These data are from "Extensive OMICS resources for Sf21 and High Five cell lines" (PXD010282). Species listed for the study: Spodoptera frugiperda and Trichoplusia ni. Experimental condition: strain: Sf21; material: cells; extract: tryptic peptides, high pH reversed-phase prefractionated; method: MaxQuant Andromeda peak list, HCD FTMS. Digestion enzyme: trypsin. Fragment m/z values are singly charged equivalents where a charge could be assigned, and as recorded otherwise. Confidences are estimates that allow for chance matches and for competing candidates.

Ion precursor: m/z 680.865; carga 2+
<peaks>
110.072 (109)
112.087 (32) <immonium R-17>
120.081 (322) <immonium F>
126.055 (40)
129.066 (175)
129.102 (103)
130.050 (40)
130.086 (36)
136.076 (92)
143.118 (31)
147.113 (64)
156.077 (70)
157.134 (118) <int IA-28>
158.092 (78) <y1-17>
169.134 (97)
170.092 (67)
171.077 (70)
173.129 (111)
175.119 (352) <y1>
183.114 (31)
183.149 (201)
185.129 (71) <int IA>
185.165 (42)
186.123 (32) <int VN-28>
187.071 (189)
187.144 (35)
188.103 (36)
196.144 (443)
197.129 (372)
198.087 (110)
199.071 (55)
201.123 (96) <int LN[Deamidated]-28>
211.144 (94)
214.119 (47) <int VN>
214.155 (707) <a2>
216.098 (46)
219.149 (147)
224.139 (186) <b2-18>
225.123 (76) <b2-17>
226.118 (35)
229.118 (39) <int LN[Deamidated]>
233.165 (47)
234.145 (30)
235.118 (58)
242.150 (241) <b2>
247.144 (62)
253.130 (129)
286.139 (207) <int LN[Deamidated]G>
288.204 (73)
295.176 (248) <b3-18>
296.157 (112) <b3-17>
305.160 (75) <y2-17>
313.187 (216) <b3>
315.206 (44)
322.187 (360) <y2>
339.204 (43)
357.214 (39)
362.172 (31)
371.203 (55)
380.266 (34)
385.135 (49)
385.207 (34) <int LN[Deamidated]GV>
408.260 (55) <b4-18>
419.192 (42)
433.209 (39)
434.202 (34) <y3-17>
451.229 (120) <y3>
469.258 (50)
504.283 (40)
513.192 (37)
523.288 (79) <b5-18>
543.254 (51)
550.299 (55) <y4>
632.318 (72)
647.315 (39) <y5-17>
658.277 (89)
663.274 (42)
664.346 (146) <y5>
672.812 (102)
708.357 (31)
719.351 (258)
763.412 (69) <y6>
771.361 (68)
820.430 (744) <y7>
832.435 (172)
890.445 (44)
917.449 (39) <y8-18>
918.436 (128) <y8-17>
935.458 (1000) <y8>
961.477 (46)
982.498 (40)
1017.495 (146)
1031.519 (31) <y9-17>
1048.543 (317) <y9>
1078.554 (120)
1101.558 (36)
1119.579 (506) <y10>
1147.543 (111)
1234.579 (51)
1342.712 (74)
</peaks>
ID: QIALN[Deamidated]GVNVEFR
Estimated probability: 99%
Elemental formula: C60H97N17O19 | Calculated monoisotopic mass: 1359.7147 Da | Intensity explained: 56% | Backbone bonds with an ion: 10 of 11 | Neutral mass: 1359.715 Da